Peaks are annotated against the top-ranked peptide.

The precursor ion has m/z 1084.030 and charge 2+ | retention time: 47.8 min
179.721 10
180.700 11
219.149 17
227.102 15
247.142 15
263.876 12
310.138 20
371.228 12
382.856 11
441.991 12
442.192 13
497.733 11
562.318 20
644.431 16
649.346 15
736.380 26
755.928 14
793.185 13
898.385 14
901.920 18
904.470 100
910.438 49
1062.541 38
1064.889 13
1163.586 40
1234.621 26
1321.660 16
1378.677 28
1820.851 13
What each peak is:
562.318 → y5
649.346 → y6
736.380 → y7
904.470 → y9
1062.541 → y11
1163.586 → y12
1234.621 → y13
1321.660 → y14
1378.677 → y15
910.438 → y19 2+
247.142 → b2
371.228 → y3-NH3
901.920 → y19-NH3 2+
219.149 → a2
227.102 → internal PE
442.192 → internal PETN
Putative IDs:
1. VFTPETNGSATGTPASSSSQLK [0.99]
Modified residues: none | Theoretical neutral mass: 2166.0441 Da | Backbone bonds with an ion: 11 of 21 | Species: Sparus aurata | Order taken from the database: V1-F2, P4-N7, G12-T13, P14-A15, S18-K22

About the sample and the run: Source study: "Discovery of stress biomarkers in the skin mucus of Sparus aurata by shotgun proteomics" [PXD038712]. The biological material was derived from Sparus aurata. Recorded for this sample: material: skin mucus; treatment: hypoxia. The proteins were cleaved with trypsin. Spectra were acquired on Q Exactive.